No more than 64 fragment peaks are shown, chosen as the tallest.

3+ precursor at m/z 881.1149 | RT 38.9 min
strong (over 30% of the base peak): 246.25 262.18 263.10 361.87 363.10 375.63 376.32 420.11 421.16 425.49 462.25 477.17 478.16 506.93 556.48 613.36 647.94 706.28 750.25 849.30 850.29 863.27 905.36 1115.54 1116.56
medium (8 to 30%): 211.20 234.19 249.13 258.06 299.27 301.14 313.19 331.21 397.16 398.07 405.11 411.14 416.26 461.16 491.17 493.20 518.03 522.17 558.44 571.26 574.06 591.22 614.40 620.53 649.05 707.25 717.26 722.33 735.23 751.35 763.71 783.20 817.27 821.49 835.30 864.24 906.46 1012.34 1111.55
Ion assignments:
  234.19 y2 +SK
  420.11 y3 +W
  491.17 y4 +A
  246.25 y4²⁺
  706.28 y7 +GGT
  905.36 y9 +AQ
  1115.54 y11 +PL
  558.44 y11²⁺
  750.25 b6
  375.63 b6²⁺
  849.30 b7 +V
  1012.34 b8 +Y
  506.93 b8²⁺
  1111.55 b9 +V
  556.48 b9²⁺
  763.71 b13²⁺
  817.27 y8-NH3
  722.33 a6
  613.36 b10²⁺ or b5
  751.35 b6 iso1
  906.46 y9 iso1
What it could be:
#1 AVK[Butyryl]EDHVYVNSVDPLAQGGTAWSK [60%]
#2 anything else [40%]
Precursor neutral mass: 2640.323 Da

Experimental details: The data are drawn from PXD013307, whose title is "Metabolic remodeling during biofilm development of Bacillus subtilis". Taxonomy: Bacillus subtilis subsp. subtilis NCIB 3610 = ATCC 6051 = DSM 10. Conditions of this sample: strain: NCIB 3610; material: pellicle biofilm cells; time: 28 h. The protease here was trypsin. Fragmentation by HCD. Fragments were measured at unit resolution, so match them within 0.5 m/z.